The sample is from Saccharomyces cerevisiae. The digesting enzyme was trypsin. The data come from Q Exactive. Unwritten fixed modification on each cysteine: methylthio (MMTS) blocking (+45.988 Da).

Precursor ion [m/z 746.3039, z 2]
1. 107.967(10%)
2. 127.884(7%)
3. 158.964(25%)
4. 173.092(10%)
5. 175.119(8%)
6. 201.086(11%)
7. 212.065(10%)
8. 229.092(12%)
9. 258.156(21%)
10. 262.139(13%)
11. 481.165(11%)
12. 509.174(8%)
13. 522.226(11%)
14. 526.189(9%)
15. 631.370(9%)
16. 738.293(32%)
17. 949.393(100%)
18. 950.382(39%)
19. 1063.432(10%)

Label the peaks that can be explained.
262.139 [y2], 522.226 [y4], 738.293 [y6], 949.393 [y8], 1063.432 [y9], 201.086 [b2], 526.189 [b5-NH3], 173.092 [a2], 229.092 [internal NN]

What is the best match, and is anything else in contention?
AENNNPNSEMEDK, very high

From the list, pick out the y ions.
y2, y4, y6, y8 and y9.

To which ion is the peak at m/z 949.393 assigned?
The peak at m/z 949.393 is assigned to y8, which represents the last 8 residues (PNSEMEDK), charge 1+.